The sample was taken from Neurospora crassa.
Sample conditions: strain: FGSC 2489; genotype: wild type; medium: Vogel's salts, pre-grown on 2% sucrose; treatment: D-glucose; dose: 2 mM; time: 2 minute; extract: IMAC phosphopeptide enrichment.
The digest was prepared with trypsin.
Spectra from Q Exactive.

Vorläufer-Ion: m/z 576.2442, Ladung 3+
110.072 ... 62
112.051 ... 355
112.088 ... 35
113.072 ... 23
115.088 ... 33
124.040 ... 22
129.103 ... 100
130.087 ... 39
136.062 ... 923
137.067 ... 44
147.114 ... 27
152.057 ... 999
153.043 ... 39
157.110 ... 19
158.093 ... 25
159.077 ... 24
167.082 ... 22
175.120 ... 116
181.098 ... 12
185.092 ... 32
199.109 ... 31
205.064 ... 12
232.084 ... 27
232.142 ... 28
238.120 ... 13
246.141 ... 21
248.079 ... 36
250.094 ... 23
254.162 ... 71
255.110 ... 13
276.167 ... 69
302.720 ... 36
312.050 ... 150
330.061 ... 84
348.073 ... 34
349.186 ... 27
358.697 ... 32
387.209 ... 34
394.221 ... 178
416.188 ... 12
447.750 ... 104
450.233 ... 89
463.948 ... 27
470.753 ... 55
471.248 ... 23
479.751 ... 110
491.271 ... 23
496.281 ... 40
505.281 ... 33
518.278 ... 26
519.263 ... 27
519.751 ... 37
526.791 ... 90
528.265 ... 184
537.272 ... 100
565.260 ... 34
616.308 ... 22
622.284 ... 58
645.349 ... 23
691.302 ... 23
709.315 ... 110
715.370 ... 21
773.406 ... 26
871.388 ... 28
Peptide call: RPGT[+79.9663]PPGAGM[+15.9949]SGDTSSR
Confidence: high
Mods: phosphorylation on T4 and oxidation on M10; Error: -2.0 ppm; Cleavages seen: 8 of 16; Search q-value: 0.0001; Organism: Neurospora crassa; Order not shown by the fragments: R1-P2, G3-G9
Interpreted peaks:
110.072 ... 62 = none
112.051 ... 355 = none
112.088 ... 35 = Imm-R-NH3
113.072 ... 23 = none
115.088 ... 33 = none
124.040 ... 22 = none
129.103 ... 100 = none
130.087 ... 39 = none
136.062 ... 923 = none
137.067 ... 44 = none
147.114 ... 27 = none
152.057 ... 999 = none
153.043 ... 39 = none
157.110 ... 19 = y1-H2O
158.093 ... 25 = y1-NH3
159.077 ... 24 = none
167.082 ... 22 = none
175.120 ... 116 = y1
181.098 ... 12 = none
185.092 ... 32 = none
199.109 ... 31 = none
205.064 ... 12 = none
232.084 ... 27 = none
232.142 ... 28 = none
238.120 ... 13 = none
246.141 ... 21 = b5-H3PO4²⁺
248.079 ... 36 = none
250.094 ... 23 = none
254.162 ... 71 = b2
255.110 ... 13 = none
276.167 ... 69 = none
302.720 ... 36 = none
312.050 ... 150 = none
330.061 ... 84 = none
348.073 ... 34 = none
349.186 ... 27 = y3
358.697 ... 32 = b8-H3PO4²⁺
387.209 ... 34 = b9-H3PO4²⁺
394.221 ... 178 = b4-H3PO4
416.188 ... 12 = none
447.750 ... 104 = none
450.233 ... 89 = y4
463.948 ... 27 = none
470.753 ... 55 = none
471.248 ... 23 = none
479.751 ... 110 = none
491.271 ... 23 = b5-H3PO4
496.281 ... 40 = none
505.281 ... 33 = none
518.278 ... 26 = none
519.263 ... 27 = none
519.751 ... 37 = none
526.791 ... 90 = none
528.265 ... 184 = none
537.272 ... 100 = none
565.260 ... 34 = y5
616.308 ... 22 = none
622.284 ... 58 = y6
645.349 ... 23 = b7-H3PO4
691.302 ... 23 = y7-H2O
709.315 ... 110 = y7
715.370 ... 21 = none
773.406 ... 26 = b9-H3PO4
871.388 ... 28 = b9